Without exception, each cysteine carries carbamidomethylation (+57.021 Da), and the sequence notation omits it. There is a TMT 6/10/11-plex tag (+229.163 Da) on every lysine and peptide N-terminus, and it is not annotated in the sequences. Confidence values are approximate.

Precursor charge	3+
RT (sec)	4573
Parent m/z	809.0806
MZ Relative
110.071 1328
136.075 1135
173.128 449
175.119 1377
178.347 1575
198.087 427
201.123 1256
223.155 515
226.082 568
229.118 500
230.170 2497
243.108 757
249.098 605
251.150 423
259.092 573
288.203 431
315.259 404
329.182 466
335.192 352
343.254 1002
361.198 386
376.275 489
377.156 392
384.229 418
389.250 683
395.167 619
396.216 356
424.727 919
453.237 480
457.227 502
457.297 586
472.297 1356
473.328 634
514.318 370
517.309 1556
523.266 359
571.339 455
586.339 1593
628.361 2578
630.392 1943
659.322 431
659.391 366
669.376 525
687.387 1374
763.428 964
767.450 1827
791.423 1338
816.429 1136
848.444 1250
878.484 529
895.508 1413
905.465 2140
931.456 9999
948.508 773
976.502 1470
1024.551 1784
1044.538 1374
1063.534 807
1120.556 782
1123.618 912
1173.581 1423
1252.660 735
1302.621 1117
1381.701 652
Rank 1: LENTEDIEEVEQHIQTIR
Est. probability: 0.99
Not ruled out: none
Chemical formula: C100[13C]4H170N27[15N]O38
Mass error: -5.6 ppm
Explained intensity: 64%
Protein's organism: Mus musculus
Observed mass: 2424.220 Da
Residues the ladder does not order: none
Matched peaks:
m/z 175.119: y1
m/z 288.203: y2
m/z 389.250: y3
m/z 517.309: y4
m/z 630.392: y5
m/z 767.450: y6
m/z 384.229: y6++
m/z 895.508: y7
m/z 1024.551: y8
m/z 1123.618: y9
m/z 1252.660: y10
m/z 1381.701: y11
m/z 343.254: b1
m/z 472.297: b2
m/z 586.339: b3
m/z 687.387: b4
m/z 816.429: b5
m/z 931.456: b6
m/z 1044.538: b7
m/z 1173.581: b8
m/z 1302.621: b9
m/z 878.484: y7-NH3
m/z 669.376: b4-H2O
m/z 315.259: a1
m/z 659.391: a4
m/z 201.123: int DI-CO
m/z 223.155: int HI-CO
m/z 229.118: int DI
m/z 251.150: int HI
m/z 259.092: int EE
m/z 377.156: int EQH-H2O
m/z 395.167: int EQH
m/z 110.071: H immonium
m/z 230.170: tag ion

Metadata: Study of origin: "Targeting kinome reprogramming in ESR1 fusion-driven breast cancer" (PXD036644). The study's record names Homo sapiens and Mus musculus. The peptides result from digestion with trypsin. Peptides were fragmented with HCD and the spectra were recorded on LTQ Orbitrap.